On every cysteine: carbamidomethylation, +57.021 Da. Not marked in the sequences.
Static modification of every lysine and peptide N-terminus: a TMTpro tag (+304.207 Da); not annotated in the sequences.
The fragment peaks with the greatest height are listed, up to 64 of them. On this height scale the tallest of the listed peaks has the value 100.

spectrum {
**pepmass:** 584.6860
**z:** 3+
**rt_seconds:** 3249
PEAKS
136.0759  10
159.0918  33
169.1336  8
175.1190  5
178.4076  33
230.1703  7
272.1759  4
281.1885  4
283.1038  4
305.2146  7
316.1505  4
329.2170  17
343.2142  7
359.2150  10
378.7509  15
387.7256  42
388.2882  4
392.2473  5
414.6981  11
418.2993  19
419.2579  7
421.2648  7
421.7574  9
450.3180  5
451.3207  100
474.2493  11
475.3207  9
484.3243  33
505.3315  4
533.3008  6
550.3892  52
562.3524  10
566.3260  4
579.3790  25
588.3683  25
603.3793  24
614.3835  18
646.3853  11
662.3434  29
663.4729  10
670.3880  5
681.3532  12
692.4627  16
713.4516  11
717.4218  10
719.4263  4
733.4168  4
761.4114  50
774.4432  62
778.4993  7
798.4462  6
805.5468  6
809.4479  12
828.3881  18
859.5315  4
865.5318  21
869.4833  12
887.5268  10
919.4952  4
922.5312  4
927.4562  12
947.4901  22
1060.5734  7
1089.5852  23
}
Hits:
* LGQNGISDLVK (probable)
Elemental formula: C65[13C]14H136N16[15N]4O23
Theoretical neutral mass: 1751.0438 Da
Precursor error: -4.4 ppm
Intensity explained: 37%
Cleavages seen: 10 of 10
Protein match: L-lactate dehydrogenase A chain (LDHA, P00338)
Protein positions: 295-305
Organism: Homo sapiens
Observed mass: 1751.036 Da
Cleavage: one end was not made by the enzyme
Residues the ladder does not order: none
Assignments: 451.32 y1; 774.44 b5; 550.39 y2; 603.38 b3; 1089.59 b8; 865.53 y5; 418.30 b1; 717.42 b4; 887.53 b6; 663.47 y3; 475.32 b2; 305.21 tag ion; 778.50 y4; 316.15 int ISD; 859.53 a6

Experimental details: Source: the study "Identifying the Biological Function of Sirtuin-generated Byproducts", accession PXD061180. Source species: Homo sapiens. Sample conditions: strain: HCT116; material: cell lysate; extract: soluble fraction after 48-58 °C heat gradient; multiplexed treatments: water control, O-acetyl-ADP-ribose, ADP-ribose, nicotinamide, NAD, AMP (1 mM each). The proteins were cleaved with trypsin. Spectra were acquired by HCD fragmentation; the instrument was Orbitrap Fusion Lumos.